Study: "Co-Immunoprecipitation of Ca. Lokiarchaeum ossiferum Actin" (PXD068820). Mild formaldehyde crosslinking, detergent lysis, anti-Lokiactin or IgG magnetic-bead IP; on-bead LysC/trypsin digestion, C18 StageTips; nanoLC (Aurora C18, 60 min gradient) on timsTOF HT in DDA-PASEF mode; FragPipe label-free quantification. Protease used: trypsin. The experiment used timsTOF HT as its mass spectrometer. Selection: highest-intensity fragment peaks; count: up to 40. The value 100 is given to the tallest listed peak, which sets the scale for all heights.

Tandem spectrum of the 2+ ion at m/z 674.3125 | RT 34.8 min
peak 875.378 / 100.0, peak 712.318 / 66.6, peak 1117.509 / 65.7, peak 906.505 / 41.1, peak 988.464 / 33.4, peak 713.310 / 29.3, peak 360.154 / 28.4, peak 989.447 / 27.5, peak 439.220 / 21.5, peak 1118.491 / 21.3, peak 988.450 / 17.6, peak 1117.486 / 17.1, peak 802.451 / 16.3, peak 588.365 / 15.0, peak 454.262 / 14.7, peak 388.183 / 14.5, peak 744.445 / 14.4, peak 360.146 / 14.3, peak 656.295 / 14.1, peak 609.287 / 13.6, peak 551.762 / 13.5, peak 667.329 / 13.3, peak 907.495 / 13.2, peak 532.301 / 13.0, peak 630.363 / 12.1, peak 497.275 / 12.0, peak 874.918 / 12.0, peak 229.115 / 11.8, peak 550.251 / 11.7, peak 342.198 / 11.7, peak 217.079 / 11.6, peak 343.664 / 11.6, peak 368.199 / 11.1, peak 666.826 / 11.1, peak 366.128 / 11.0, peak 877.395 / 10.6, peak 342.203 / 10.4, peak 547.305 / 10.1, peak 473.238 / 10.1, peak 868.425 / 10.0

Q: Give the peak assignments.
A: 439.220: y3, 712.318: y6, 875.378: y7, 988.464: y8, 1117.509: y9, 360.154: b3, 473.238: b4, 550.251: y4-H2O, 342.203: internal-VEI

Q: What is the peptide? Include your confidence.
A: MVEIYGSEYEK [99%]

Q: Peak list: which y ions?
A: y3, y6, y7, y8 and y9.

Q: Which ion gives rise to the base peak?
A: m/z 875.378 is due to y7, that is, the last 7 residues (YGSEYEK), charge 1+.

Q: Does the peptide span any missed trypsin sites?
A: None were missed.

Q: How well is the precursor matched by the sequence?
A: By calculation the m/z is 674.3105, which means an error of +3.0 ppm.